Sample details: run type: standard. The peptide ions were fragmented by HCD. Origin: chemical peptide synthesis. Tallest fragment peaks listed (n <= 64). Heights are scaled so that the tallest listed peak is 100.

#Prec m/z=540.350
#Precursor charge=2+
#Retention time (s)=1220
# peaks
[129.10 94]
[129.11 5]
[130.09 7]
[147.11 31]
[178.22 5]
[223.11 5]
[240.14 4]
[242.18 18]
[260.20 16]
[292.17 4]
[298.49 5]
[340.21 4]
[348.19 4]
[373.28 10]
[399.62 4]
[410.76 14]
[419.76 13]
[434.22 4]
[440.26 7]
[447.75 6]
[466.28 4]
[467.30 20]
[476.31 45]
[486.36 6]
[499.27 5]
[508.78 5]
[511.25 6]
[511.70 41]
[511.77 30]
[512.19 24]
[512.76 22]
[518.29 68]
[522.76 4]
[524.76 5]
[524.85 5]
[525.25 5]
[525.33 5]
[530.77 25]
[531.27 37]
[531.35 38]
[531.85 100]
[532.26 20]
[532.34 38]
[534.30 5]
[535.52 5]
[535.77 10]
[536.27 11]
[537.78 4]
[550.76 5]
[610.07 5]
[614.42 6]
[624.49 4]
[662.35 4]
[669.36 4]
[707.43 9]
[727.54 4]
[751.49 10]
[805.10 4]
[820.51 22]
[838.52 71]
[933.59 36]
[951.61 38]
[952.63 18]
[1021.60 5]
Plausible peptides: {"KISHQILLK": "secure, 99%"}
Modifications: none
Monoisotopic mass: 1078.6863 Da
Cleavages seen: 8 of 8
Neutral mass: 1078.685 Da
Residues the ladder does not order: none
Assigned peaks:
129.10 → y1-H2O
130.09 → y1-NH3
147.11 → y1
242.18 → b2
260.20 → y2
373.28 → y3
410.76 → b7++
419.76 → y7++
466.28 → b4
467.30 → b8++
476.31 → y8++
486.36 → y4
531.35 → parent-H2O++
614.42 → y5
707.43 → b6
751.49 → y6
820.51 → b7
838.52 → y7
933.59 → b8
951.61 → y8